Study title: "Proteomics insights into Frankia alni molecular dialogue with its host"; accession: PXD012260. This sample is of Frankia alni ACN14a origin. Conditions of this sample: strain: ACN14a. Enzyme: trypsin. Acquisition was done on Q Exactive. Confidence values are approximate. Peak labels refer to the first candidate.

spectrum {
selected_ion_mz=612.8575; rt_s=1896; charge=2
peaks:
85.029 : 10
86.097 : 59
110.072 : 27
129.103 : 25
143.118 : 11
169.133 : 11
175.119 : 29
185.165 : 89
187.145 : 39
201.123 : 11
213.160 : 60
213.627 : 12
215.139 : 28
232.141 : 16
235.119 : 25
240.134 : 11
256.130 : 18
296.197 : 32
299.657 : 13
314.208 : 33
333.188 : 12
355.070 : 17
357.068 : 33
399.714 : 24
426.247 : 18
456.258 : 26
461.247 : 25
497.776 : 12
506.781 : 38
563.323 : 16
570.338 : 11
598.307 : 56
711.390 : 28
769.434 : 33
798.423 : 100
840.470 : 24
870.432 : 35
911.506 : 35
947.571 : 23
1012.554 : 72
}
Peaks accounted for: y1+ +R 175.119, y2+ +G 232.141, y3+ +T 333.188, y4+ +Q 461.247, y5+ +H 598.307, y5++ 299.657, y6+ +L 711.390, y7+ +S 798.423, y7++ 399.714, y8+ +I 911.506, y8++ 456.258, y9+ +T 1012.554, y9++ 506.781, y10++ +L 563.323, b2+ +VL 213.160, b3+ +T 314.208, y9-H2O++ 497.776, b3-H2O+ 296.197, a2+ 185.165, internal LT-CO 187.145, internal IS 201.123, internal LT 215.139, immonium L/I 86.097, immonium H 110.072
What it could be:
1. VLTISLHQTGR - secure
Mods: none | Elemental formula: C53H93N17O16 | Precursor mass error: +1.5 ppm | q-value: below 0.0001 | Observed mass: 1223.700 Da